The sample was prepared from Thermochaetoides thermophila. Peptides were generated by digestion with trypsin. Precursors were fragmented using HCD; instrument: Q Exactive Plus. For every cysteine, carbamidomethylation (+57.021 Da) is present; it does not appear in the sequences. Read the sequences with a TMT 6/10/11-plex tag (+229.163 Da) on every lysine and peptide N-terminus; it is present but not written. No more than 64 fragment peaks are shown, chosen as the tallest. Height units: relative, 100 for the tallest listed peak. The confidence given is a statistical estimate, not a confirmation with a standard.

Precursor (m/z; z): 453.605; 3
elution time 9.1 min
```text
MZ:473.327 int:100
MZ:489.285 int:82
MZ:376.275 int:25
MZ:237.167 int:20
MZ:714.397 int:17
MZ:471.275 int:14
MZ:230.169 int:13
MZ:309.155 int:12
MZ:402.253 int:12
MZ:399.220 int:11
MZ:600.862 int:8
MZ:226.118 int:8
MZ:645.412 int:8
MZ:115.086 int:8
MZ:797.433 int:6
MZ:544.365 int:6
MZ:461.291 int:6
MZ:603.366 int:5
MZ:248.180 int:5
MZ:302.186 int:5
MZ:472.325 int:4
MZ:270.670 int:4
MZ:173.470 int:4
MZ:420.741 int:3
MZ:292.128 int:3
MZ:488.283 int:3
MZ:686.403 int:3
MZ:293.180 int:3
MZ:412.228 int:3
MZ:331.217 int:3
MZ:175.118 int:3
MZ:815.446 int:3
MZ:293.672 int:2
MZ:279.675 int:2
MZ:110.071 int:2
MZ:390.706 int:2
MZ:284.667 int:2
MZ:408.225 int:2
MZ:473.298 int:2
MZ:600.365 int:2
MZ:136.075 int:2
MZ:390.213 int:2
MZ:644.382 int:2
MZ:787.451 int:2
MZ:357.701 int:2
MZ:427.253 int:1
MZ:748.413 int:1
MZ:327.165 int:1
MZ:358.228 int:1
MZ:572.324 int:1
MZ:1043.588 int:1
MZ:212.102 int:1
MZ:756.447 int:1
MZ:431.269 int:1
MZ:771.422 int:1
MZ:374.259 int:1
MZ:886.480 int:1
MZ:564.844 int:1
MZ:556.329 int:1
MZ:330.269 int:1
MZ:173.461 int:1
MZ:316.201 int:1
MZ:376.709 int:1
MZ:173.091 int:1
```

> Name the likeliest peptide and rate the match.
1) TASPQTAPK	0.99

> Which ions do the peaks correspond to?
173.091  internal TA
226.118  internal PQ
230.169  whole tag
237.167  y2^2
309.155  internal PQT-H2O
327.165  internal PQT
331.217  b1
374.259  a2
376.275  y1
402.253  b2
427.253  y6-NH3^2
461.291  a3
471.275  b3-H2O
473.327  y2
489.285  b3
544.365  y3
645.412  y4
686.403  a5
714.397  b5
756.447  y5-NH3
787.451  a6
797.433  b6-H2O
815.446  b6
886.480  b7

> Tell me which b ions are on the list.
b1, b2, b3, b5, b6 and b7.

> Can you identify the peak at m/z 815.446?
For m/z 815.446, the assignment is b6: the first 6 residues (TASPQT), charge 1+.

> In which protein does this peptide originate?
Nucleoporin NUP152 (NUP152, G0SDP9, Chaetomium thermophilum), residues 434 to 442.